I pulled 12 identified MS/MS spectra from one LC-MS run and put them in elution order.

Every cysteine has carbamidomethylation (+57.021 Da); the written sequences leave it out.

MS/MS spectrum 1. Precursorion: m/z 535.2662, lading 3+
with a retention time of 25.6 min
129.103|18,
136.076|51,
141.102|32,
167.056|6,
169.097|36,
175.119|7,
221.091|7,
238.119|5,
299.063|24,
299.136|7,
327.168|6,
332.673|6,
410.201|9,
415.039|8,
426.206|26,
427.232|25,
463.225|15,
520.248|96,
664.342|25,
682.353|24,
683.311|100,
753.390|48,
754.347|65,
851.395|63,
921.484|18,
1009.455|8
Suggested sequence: KPSNPASAPAYGSNSR (confidence 99%)
Mods: none
Error: +1.1 ppm
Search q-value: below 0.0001
Protein match: RRM domain-containing protein (LOC101265253, A0A3Q7HCW0)
Location: 183-198
Taxon: Solanum lycopersicum
Observed mass: 1602.777 Da
Residues the ladder does not order: K1-N4, P5-A6, S13-S15
Explained peaks: 136.076 imm. Y | 141.102 PA-CO internal | 169.097 PA internal | 175.119 y1 | 221.091 YG internal | 299.136 PSN internal | 327.168 PASA internal | 332.673 b7-H2O^2 | 410.201 b4-NH3 | 426.206 y8^2 | 427.232 b4 | 463.225 y4 | 520.248 y5 | 664.342 b7-H2O | 682.353 b7 | 683.311 y6 | 753.390 b8 | 754.347 y7 | 851.395 y8 | 921.484 b10 | 1009.455 y10

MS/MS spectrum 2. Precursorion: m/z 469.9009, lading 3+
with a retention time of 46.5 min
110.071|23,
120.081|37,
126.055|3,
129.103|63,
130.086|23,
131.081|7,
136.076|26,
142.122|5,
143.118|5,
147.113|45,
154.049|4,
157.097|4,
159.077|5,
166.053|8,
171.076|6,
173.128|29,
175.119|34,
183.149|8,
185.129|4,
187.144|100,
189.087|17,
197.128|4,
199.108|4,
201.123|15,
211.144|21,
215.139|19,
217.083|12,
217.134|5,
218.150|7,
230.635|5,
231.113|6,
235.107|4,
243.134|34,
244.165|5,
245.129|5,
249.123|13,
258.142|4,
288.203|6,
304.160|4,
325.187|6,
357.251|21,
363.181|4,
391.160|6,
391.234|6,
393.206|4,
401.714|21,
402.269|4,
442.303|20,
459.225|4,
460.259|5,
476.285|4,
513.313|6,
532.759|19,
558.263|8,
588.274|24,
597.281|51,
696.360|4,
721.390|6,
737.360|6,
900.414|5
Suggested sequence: TIEFDQVDRER (confidence 99%)
Mods: none
Error: +1.3 ppm
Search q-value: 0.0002
Protein match: Fatty acid hydroxylase domain-containing protein (A0A3Q7IHR7)
Location: 84-94
Taxon: Solanum lycopersicum
Observed mass: 1406.681 Da
Residues the ladder does not order: T1-I2, Q6-D8
Explained peaks: 120.081 imm. F | 175.119 y1 | 187.144 a2 | 197.128 b2-H2O | 215.139 b2 | 230.635 y3^2 | 304.160 y2 | 391.160 FDQ internal | 401.714 y6^2 | 459.225 y7^2 | 460.259 y3 | 532.759 y8^2 | 558.263 y4-NH3 | 588.274 b5-H2O | 597.281 y9^2 | 900.414 y7-NH3

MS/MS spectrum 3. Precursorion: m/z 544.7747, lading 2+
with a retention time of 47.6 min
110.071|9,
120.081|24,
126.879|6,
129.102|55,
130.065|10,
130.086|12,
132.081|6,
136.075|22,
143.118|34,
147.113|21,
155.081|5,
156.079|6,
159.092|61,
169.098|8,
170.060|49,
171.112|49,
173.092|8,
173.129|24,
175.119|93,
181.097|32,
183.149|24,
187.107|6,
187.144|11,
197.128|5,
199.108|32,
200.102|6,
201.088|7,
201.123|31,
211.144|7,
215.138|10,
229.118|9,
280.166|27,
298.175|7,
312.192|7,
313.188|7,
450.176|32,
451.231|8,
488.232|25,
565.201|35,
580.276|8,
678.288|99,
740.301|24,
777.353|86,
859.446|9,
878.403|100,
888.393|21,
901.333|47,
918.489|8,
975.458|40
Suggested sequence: IPTVIDCDR (confidence 99%)
Mods: only the fixed ones
Error: +1.5 ppm
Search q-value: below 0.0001
Protein match: ABC-type xenobiotic transporter (ABCC1, A0A3Q7EHP1)
Location: 1451-1459
Taxon: Solanum lycopersicum
Observed mass: 1087.535 Da
Residues the ladder does not order: C7-D8
Explained peaks: 171.112 PT-CO internal | 173.129 TV-CO internal | 175.119 y1 | 181.097 PT-H2O internal | 183.149 a2 | 199.108 PT internal | 201.123 TV internal | 211.144 b2 | 229.118 ID internal | 280.166 PTV-H2O internal | 298.175 PTV internal | 312.192 b3 | 450.176 y3 | 488.232 y8^2 | 565.201 y4 | 678.288 y5 | 777.353 y6 | 878.403 y7 | 975.458 y8

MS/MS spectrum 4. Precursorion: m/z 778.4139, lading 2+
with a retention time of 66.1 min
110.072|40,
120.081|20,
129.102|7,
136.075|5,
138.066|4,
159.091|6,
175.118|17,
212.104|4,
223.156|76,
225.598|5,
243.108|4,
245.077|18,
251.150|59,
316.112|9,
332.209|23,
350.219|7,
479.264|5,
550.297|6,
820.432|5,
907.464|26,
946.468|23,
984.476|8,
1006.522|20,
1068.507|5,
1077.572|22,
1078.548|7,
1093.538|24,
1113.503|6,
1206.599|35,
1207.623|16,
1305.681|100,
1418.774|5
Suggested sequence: HIVEAVSGFEQAIR (confidence 99%)
Mods: none
Error: -1.4 ppm
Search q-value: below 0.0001
Protein match: Eukaryotic translation initiation factor 3 subunit K (LOC101266955, A0A3Q7I640)
Location: 133-146
Taxon: Solanum lycopersicum
Observed mass: 1554.813 Da
Residues the ladder does not order: G8-I13
Explained peaks: 110.072 imm. H | 120.081 imm. F | 175.118 y1 | 223.156 a2 | 251.150 b2 | 332.209 b3-H2O | 350.219 b3 | 479.264 b4 | 550.297 b5 | 820.432 y7 | 907.464 y8 | 1006.522 y9 | 1077.572 y10 | 1206.599 y11 | 1305.681 y12 | 1418.774 y13

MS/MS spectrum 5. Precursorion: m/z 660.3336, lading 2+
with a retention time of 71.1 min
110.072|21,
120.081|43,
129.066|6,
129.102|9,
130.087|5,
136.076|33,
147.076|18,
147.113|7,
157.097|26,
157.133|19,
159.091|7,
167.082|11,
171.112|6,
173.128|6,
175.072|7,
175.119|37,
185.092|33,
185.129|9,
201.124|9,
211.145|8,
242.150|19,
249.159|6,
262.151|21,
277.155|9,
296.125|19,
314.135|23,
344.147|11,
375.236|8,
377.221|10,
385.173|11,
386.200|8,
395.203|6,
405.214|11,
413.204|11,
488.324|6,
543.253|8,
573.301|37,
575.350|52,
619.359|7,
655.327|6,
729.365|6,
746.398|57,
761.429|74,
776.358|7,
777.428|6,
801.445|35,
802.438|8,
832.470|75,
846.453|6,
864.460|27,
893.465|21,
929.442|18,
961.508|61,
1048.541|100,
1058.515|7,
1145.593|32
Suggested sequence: SSPSEAWSLISR (confidence 99%)
Mods: none
Error: +0.7 ppm
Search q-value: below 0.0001
Protein match: MSP domain-containing protein (LOC101245885, A0A3Q7F4A5)
Location: 173-184
Taxon: Solanum lycopersicum
Observed mass: 1318.653 Da
Residues the ladder does not order: none
Explained peaks: 147.076 a2 | 157.097 SP-CO internal | 159.091 imm. W | 167.082 SP-H2O internal | 173.128 SL-CO internal | 175.072 b2 | 175.119 y1 | 185.092 SP internal | 201.124 SL internal | 262.151 y2 | 296.125 PSE-H2O internal | 314.135 PSE internal | 375.236 y3 | 385.173 PSEA internal | 488.324 y4 | 573.301 y10^2 | 575.350 y5 | 761.429 y6 | 832.470 y7 | 961.508 y8 | 1048.541 y9 | 1058.515 b10 | 1145.593 y10

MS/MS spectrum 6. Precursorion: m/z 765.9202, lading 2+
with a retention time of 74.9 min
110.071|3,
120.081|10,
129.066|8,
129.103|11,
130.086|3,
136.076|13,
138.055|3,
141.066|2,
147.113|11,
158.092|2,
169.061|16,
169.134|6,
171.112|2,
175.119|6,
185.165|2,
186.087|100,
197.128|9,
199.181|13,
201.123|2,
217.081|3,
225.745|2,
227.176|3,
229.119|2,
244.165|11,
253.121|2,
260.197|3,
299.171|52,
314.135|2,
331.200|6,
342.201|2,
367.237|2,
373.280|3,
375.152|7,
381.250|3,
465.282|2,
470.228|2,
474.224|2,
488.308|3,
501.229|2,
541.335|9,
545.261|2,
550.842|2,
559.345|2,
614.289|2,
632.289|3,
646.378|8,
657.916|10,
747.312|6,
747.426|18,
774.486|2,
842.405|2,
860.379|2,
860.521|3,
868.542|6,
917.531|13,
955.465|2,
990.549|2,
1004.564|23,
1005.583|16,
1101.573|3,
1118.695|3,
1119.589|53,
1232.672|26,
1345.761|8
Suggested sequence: GQLIDSGITSADILK (confidence 99%)
Mods: none
Error: -2.8 ppm
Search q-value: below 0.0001
Observed mass: 1529.826 Da
Residues the ladder does not order: G1-Q2, G7-I8
Explained peaks: 129.103 y1-H2O | 130.086 y1-NH3 | 147.113 y1 | 158.092 a2 | 169.061 b2-NH3 | 171.112 GI internal | 186.087 b2 | 199.181 LI-CO internal | 201.123 ID-CO internal | 227.176 LI internal | 229.119 ID internal | 260.197 y2 | 299.171 b3 | 342.201 LID internal | 373.280 y3 | 375.152 TSAD internal | 488.308 y4 | 541.335 y5-H2O | 559.345 y5 | 646.378 y6 | 747.426 y7 | 917.531 y9 | 955.465 b10-NH3 | 1004.564 y10 | 1101.573 y11-H2O | 1119.589 y11 | 1232.672 y12 | 1345.761 y13

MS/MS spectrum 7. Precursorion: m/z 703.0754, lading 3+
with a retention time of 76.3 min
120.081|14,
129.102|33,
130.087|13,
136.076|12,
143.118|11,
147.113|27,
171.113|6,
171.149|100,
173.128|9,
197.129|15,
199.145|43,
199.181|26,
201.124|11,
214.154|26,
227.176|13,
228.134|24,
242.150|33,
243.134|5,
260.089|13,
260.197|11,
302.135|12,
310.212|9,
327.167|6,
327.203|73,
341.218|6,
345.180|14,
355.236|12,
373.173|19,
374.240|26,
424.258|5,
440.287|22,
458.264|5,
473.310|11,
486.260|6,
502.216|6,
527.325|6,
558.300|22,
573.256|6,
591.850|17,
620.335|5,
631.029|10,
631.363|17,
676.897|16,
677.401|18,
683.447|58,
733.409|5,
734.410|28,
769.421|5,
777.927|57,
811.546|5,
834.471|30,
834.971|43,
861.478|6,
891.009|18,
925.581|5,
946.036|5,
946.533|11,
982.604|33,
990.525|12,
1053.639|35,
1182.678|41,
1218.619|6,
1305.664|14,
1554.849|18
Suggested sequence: VVQLISDGIEAGNKPLVNLK (confidence 99%)
Mods: none
Error: -0.2 ppm
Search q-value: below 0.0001
Protein match: peptidylprolyl isomerase (A0A3Q7G9S2)
Location: 2032-2051
Taxon: Solanum lycopersicum
Observed mass: 2106.204 Da
Residues the ladder does not order: G8-I9, P15-L16
Explained peaks: 129.102 y1-H2O | 130.087 y1-NH3 | 143.118 GI-CO internal | 147.113 y1 | 171.113 GI internal | 171.149 a2 | 173.128 IS-CO internal | 199.145 b2 | 199.181 LI-CO internal | 201.124 IS internal | 214.154 QL-CO internal | 227.176 LI internal | 228.134 VQ internal | 242.150 QL internal | 243.134 IE internal | 260.089 SDG internal | 260.197 y2 | 310.212 PLV internal | 327.203 b3 | 341.218 VQL internal | 355.236 QLI internal | 373.173 ISDG internal | 374.240 y3 | 424.258 PLVN internal | 440.287 b4 | 473.310 y4 | 527.325 y10^2 | 591.850 y11^2 | 676.897 y13^2 | 677.401 y13^2 isotope | 683.447 y6 | 734.410 y14^2 | 769.421 y15-NH3^2 | 777.927 y15^2 | 811.546 y7 | 834.471 y16^2 | 834.971 y16^2 isotope | 891.009 y17^2 | 925.581 y8 | 946.036 y18-H2O^2 | 946.533 y18-NH3^2 | 982.604 y9 | 1053.639 y10 | 1182.678 y11 | 1554.849 y15

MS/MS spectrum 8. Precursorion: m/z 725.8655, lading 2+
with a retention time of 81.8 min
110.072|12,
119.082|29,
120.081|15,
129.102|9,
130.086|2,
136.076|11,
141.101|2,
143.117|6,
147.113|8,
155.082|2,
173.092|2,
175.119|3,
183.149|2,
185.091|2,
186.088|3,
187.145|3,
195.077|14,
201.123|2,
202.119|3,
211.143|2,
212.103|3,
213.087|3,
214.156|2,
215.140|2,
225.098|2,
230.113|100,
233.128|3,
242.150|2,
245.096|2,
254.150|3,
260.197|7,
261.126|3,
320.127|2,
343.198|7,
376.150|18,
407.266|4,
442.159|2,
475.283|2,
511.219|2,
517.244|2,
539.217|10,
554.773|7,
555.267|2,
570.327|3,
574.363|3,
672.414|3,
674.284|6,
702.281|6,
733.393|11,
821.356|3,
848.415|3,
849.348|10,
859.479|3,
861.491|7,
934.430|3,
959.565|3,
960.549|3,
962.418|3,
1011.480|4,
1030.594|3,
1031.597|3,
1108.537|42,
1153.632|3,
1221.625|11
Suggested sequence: TQLPYDYYFLK (confidence 99%)
Mods: none
Error: -1.1 ppm
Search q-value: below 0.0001
Observed mass: 1449.716 Da
Residues the ladder does not order: T1-Q2
Explained peaks: 120.081 imm. F | 129.102 y1-H2O | 130.086 y1-NH3 | 136.076 imm. Y | 147.113 y1 | 183.149 LP-CO internal | 202.119 a2 | 211.143 LP internal | 212.103 b2-H2O | 213.087 b2-NH3 | 214.156 QL-CO internal | 230.113 b2 | 233.128 PY-CO internal | 242.150 QL internal | 260.197 y2 | 261.126 PY internal | 343.198 b3 | 376.150 PYD internal | 407.266 y3 | 442.159 YDY internal | 539.217 PYDY internal | 554.773 y8^2 | 570.327 y4 | 702.281 PYDYY internal | 733.393 y5 | 848.415 y6 | 849.348 PYDYYF internal | 1011.480 y7 | 1108.537 y8 | 1221.625 y9

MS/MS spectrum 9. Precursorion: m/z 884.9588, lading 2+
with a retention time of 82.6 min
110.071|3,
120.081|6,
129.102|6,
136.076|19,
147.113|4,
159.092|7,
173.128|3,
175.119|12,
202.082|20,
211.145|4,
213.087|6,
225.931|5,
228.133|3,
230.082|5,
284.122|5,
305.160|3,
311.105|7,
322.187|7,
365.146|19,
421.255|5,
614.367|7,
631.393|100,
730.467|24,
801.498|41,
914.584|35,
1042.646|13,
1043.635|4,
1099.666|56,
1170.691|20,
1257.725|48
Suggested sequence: SNYM[Oxidation]SAGQIAVPIVFR (confidence 99%)
Mods: oxidation on M4
Error: +3.0 ppm
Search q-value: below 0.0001
Protein match: Pyruvate dehydrogenase E1 component subunit beta (A0A3Q7FMY7)
Location: 191-206
Taxon: Solanum lycopersicum
Observed mass: 1767.903 Da
Residues the ladder does not order: S1-N2, P12-I13
Explained peaks: 120.081 imm. F | 136.076 imm. Y | 175.119 y1 | 202.082 b2 | 211.145 PI internal | 305.160 y2-NH3 | 311.105 YM[Oxidation] internal | 322.187 y2 | 365.146 b3 | 421.255 y3 | 614.367 y5-NH3 | 631.393 y5 | 730.467 y6 | 801.498 y7 | 914.584 y8 | 1042.646 y9 | 1099.666 y10 | 1170.691 y11 | 1257.725 y12

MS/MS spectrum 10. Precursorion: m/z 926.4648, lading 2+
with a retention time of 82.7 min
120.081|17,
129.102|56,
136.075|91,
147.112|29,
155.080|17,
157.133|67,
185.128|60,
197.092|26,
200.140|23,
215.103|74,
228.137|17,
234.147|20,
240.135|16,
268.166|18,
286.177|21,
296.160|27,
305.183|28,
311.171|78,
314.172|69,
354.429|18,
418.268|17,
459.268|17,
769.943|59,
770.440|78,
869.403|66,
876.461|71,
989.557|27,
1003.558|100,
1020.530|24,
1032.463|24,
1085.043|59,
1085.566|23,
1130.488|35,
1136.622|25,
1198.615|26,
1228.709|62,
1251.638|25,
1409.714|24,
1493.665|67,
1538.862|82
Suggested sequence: AIEEGTDFIETDILASK (confidence 99%)
Mods: none
Error: +0.1 ppm
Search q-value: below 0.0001
Protein match: glycerophosphodiester phosphodiesterase (LOC101261241, A0A3Q7HTT9)
Location: 66-82
Taxon: Solanum lycopersicum
Observed mass: 1850.915 Da
Residues the ladder does not order: A1-I2, G5-T6, E10-I13
Explained peaks: 120.081 imm. F | 129.102 y1-H2O | 147.112 y1 | 157.133 a2 | 185.128 b2 | 234.147 y2 | 286.177 a3 | 296.160 b3-H2O | 305.183 y3 | 314.172 b3 | 418.268 y4 | 876.461 y8 | 989.557 y9 | 1136.622 y10 | 1251.638 y11 | 1409.714 y13

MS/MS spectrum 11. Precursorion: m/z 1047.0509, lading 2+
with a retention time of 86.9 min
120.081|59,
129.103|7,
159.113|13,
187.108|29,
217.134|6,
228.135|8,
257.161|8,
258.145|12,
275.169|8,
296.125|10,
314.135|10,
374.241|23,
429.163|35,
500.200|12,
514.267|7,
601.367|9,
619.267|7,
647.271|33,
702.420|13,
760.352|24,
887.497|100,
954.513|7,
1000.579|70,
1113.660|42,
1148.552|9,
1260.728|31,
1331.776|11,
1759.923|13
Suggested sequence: SVFPSEDAFIIGQTNIVQK (confidence 99%)
Mods: none
Error: +1.5 ppm
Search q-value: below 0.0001
Protein match: glycerophosphodiester phosphodiesterase (LOC101262834, A0A3Q7HFP1)
Location: 580-598
Taxon: Solanum lycopersicum
Observed mass: 2092.087 Da
Residues the ladder does not order: S1-V2, P4-D7, G12-Q13, N15-I16, Q18-K19
Explained peaks: 120.081 imm. F | 129.103 y1-H2O | 159.113 a2 | 187.108 b2 | 228.135 NI internal | 257.161 y2-H2O | 258.145 y2-NH3 | 275.169 y2 | 296.125 PSE-H2O internal | 314.135 PSE internal | 374.241 y3 | 429.163 PSED internal | 500.200 PSEDA internal | 601.367 y5 | 647.271 PSEDAF internal | 702.420 y6 | 887.497 y8 | 1000.579 y9 | 1113.660 y10 | 1260.728 y11 | 1331.776 y12 | 1759.923 y16

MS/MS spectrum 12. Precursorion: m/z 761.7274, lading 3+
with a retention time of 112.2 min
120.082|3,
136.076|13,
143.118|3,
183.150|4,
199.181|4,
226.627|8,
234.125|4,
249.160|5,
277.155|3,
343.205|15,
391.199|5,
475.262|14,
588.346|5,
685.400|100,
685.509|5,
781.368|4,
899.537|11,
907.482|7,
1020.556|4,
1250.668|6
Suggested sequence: YLNFLM[Oxidation]GLVDSDTLPLNVSR (confidence 90%)
Mods: oxidation on M6
Error: -0.6 ppm
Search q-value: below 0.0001
Protein match: Endoplasmin homolog (LOC101265819, A0A3Q7GBI5)
Location: 440-459
Taxon: Solanum lycopersicum
Observed mass: 2282.160 Da
Residues the ladder does not order: Y1-L2, F4-D12, T13-L14, N17-R20
Explained peaks: 120.082 imm. F | 136.076 imm. Y | 249.160 a2 | 277.155 b2 | 343.205 y6^2 | 391.199 b3 | 475.262 y4 | 588.346 y5 | 685.400 y6 | 781.368 b6-NH3 | 899.537 y8

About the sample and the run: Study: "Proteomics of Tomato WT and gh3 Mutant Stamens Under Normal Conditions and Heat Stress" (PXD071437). Organism: Solanum lycopersicum. Experimental condition: strain: Micro-Tom; material: stamens from 10 mm floral buds. Enzyme: trypsin. Data acquired on Q Exactive.